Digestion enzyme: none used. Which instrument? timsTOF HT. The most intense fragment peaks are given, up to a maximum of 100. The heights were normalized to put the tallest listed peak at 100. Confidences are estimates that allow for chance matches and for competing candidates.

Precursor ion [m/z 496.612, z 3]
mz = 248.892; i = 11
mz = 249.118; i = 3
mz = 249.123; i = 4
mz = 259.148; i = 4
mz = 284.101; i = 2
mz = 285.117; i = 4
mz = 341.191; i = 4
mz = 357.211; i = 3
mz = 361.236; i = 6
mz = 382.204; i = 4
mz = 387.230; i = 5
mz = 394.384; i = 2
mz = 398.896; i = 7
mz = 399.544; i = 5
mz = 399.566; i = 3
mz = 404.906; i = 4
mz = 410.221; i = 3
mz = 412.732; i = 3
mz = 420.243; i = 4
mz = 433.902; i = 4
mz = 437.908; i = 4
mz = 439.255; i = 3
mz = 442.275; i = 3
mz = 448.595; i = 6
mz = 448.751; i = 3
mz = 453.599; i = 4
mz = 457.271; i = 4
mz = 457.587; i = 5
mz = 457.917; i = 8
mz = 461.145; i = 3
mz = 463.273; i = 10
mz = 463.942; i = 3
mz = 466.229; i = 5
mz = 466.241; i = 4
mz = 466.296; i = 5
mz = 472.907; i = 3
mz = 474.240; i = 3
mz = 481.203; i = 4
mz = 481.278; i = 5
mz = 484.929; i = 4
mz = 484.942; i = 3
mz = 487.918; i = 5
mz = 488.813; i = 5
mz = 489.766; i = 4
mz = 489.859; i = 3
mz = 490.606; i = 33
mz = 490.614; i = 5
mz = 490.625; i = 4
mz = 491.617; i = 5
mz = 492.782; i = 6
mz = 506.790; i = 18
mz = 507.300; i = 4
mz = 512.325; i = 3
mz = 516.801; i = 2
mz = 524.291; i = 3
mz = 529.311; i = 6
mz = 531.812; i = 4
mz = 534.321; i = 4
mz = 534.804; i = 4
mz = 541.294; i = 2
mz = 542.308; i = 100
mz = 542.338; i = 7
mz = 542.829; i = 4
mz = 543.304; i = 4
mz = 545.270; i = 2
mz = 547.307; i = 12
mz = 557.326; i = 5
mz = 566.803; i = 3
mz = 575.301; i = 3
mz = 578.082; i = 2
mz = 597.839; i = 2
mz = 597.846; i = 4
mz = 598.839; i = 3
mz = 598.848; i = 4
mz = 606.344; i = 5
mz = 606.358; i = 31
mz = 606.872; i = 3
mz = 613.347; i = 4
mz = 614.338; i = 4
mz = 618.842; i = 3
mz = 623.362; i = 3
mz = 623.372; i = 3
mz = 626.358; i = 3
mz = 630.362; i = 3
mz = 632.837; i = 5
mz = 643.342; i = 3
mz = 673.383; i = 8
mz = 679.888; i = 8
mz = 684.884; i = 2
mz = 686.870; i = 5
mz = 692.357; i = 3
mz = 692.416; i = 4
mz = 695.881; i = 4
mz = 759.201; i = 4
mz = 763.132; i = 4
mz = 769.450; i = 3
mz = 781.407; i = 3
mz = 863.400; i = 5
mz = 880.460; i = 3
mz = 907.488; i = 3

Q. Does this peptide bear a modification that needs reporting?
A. No modification to report.

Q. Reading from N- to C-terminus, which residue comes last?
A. That is valine (V).

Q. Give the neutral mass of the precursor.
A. 1486.814 Da, i.e. (m/z − 1.00728) × 3.

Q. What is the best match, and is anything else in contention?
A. EFKASPRMVPRAV [99%]

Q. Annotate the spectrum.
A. 249.123 is a2+; 341.191 is int(SPR); 442.275 is y4+; 463.273 is y8++; 474.240 is b8++; 490.606 is precursor-H2O+++; 506.790 is y9++; 542.308 is y10++; 545.270 is b5-H2O+; 597.839 is y11-NH3++; 606.358 is y11++; 679.888 is y12++

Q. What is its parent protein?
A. Insulin-like growth factor-binding protein 5 (Igfbp5, Q07079), residues 201 to 213.

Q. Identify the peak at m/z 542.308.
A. Peak at m/z 542.308, assigned y10++: the last 10 residues (ASPRMVPRAV), charge 2+.